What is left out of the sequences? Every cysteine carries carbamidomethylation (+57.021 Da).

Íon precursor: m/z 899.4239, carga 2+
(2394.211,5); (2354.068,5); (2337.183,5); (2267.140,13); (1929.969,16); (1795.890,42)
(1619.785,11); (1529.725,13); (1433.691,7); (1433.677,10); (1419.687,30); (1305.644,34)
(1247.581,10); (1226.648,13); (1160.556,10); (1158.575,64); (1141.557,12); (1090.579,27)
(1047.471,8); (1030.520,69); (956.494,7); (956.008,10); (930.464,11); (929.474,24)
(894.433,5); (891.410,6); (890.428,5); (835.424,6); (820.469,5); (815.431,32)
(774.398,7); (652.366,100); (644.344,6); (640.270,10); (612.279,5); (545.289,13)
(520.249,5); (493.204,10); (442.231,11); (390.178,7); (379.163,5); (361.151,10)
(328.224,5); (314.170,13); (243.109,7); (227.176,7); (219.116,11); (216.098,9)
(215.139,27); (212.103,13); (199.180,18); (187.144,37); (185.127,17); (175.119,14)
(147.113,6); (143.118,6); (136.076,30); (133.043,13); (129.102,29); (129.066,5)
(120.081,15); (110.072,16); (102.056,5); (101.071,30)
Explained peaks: 185.13 y1; 314.17 y2; 442.23 y3; 652.37 y5; 815.43 y6; 929.47 y7; 1030.52 y8; 1158.58 y9; 1305.64 y10; 1419.69 y11; 379.16 b3; 493.20 b4; 640.27 b5; 1141.56 y9-NH3; 1529.73 y12-H2O; 361.15 b3-H2O; 612.28 a5; 890.43 parent-H2O++; 216.10 int. SQ; 243.11 int. QN; 390.18 int. QNF; 101.07 Q immonium; 102.06 E immonium; 120.08 F immonium; 136.08 Y immonium
Candidate peptides:
1. YSQNFQTNYPLQER(+10), 0.99
Molecular formula: C73[13C]6H114N18[15N]4O26
Theoretical neutral mass: 1796.8357 Da
Intensity explained: 54%
Cleavages seen: 10 of 13
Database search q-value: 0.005
Protein: Centromere protein N (CENPN, Q1T765)
Protein positions: 208-221
Protein's organism: Gallus gallus
Neutral mass: 1796.833 Da
Residues whose order the peaks leave open: Y1-Q3, P10-L11

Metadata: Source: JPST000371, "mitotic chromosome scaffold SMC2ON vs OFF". The analysed material came from Gallus gallus. Sample conditions: material: mitotic chromosome scaffold; silac mix: SMC2 on versus SMC2 off. Digest: trypsin. The instrument used was LTQ Orbitrap Velos.